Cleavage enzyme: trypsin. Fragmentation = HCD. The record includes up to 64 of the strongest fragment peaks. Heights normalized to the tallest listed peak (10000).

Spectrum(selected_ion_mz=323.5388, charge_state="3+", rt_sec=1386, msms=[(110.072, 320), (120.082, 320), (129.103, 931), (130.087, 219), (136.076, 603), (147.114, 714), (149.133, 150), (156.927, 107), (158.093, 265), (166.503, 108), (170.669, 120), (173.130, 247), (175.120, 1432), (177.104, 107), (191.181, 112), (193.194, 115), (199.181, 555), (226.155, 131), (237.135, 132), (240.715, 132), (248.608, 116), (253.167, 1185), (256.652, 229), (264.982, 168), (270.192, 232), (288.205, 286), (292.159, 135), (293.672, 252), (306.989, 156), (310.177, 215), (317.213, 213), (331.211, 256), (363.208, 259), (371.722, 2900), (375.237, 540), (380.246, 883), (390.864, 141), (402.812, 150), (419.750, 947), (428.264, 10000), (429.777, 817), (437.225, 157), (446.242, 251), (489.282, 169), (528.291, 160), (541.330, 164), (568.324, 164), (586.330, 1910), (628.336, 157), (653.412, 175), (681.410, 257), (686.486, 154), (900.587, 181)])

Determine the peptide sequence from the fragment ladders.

The precursor sits at m/z 323.5388 with charge 3+, so the neutral mass is 967.595 Da.

y ions: C-terminus first, starting mass water plus a proton (19.018):
y1 175.120: +156.102 = R
y2 288.205: +113.085 = L/I
y3 375.237: +87.032 = S
y4 489.282: +114.045 = N
y5 586.330: +97.048 = P
From the end of the y ladder to the whole peptide (MH+): 382.27 = an open gap

Reading, N- to C-terminus: (382.27 Da)PNSLR (unresolved stretches are given as masses). L = Leu or Ile.

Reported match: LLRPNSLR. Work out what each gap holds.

382.27 Da is LLR, whose residues add up to 382.269.
Calculated mass 967.593 Da; observed 967.595 Da.

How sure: near certain, 99%
Fragment annotation: 158.093: y1-NH3+ | 175.120: y1+ | 199.181: a2+ | 270.192: y2-H2O+ | 288.205: y2+ | 293.672: y5++ | 363.208: y6-NH3++ | 371.722: y6++ | 375.237: y3+ | 419.750: y7-NH3++ | 428.264: y7++ | 489.282: y4+ | 568.324: y5-H2O+ | 586.330: y5+ | 653.412: a6+ | 681.410: b6+